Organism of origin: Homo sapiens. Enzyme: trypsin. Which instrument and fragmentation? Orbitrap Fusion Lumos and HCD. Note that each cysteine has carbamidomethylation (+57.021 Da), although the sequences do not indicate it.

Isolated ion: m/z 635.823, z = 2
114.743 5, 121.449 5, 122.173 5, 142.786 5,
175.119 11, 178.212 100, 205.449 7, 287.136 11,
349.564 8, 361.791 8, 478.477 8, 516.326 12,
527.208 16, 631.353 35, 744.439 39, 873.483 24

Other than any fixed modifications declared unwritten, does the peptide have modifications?
Yes, it carries cyclisation to pyroglutamate on the N-terminus and a diglycine remnant of ubiquitin on K9.

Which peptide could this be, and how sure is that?
[Gln->pyro-Glu]-QASQELDVK[GG]R
P(correct): 99%

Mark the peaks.
175.119 = y1 | 287.136 = int(ASQ) | 516.326 = y3 | 527.208 = b5 | 631.353 = y4 | 744.439 = y5 | 873.483 = y6

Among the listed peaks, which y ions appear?
y1, y3, y4, y5 and y6.